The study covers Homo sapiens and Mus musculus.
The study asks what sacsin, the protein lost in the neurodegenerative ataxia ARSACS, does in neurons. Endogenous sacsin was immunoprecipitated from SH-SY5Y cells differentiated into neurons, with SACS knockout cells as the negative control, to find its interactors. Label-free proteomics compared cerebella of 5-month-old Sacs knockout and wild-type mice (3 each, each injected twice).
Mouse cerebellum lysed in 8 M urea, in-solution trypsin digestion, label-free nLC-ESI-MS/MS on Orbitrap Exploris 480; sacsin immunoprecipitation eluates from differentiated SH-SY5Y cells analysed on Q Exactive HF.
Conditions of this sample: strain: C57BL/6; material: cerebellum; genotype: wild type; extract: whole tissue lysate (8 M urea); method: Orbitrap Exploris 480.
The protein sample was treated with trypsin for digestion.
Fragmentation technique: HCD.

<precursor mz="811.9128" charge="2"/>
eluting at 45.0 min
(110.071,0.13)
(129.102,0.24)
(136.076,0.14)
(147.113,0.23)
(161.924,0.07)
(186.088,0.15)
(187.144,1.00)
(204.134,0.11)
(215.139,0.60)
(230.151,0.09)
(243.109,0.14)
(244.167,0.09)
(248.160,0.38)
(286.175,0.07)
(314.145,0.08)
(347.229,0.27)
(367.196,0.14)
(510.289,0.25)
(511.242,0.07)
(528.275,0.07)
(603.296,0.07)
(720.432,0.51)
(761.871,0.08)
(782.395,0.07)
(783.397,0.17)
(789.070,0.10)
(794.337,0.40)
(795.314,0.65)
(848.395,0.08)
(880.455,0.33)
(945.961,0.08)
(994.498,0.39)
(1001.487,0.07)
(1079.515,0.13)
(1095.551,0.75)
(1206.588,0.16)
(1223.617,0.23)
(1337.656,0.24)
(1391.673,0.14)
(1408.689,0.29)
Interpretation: TIANQTNC(cam)PLYVTK (confidence 0.99)
Modified residues: carbamidomethylation on C8
Molecular formula: C70H115N19O23S
Calculated mass: 1621.8134 Da
Intensity explained: 74%
Bonds covered: 11 of 13
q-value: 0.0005
Protein's organism: Mus musculus
Measured neutral mass: 1621.811 Da
Cleavage: one end was not made by the enzyme
Labelled peaks: a2 (187.14), y9 (1095.55), b2 (215.14), y6 (720.43), y8 (994.50), y2 (248.16), y7 (880.46), y12 (1408.69), y3 (347.23), y4 (510.29), y1-H2O (129.10), y11 (1337.66), y1 (147.11), y10 (1223.62), y10-NH3 (1206.59), AN internal (186.09), y12-NH3 (1391.67), NQ internal (243.11), Y immonium (136.08), y2-H2O (230.15), ANQ internal (314.15), b3 (286.18), b5-NH3 (511.24), y10-H2O(2+) (603.30), b5 (528.28)